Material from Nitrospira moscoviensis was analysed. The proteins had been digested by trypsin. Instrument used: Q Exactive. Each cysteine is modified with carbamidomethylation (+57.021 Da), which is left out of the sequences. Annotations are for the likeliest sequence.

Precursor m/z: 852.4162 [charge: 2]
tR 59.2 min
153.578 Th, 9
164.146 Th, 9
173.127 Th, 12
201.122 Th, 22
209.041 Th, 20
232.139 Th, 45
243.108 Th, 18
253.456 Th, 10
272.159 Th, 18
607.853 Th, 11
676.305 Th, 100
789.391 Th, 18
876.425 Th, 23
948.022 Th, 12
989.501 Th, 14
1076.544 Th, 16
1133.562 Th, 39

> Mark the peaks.
| m/z | ion |
|---|---|
| 232.139 | y(2) |
| 676.305 | y(6) |
| 789.391 | y(7) |
| 876.425 | y(8) |
| 989.501 | y(9) |
| 1076.544 | y(10) |
| 1133.562 | y(11) |
| 201.122 | b(2) |
| 272.159 | b(3) |
| 173.127 | a(2) |
| 243.108 | NQ internal |

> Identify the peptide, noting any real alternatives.
SLAGNQGSLSIPMTN[+0.9840]GR
Estimated confidence: secure
Next best: none found

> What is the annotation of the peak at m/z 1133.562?
The peak at m/z 1133.562 is the ion y(11), which here means the last 11 residues (GSLSIPMTNGR), charge 1+.

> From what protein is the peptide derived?
Molybdopterin synthase catalytic subunit (NITMOv2_1438, A0A0K2GA93), residues 40 to 56.

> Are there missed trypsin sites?
No site was missed.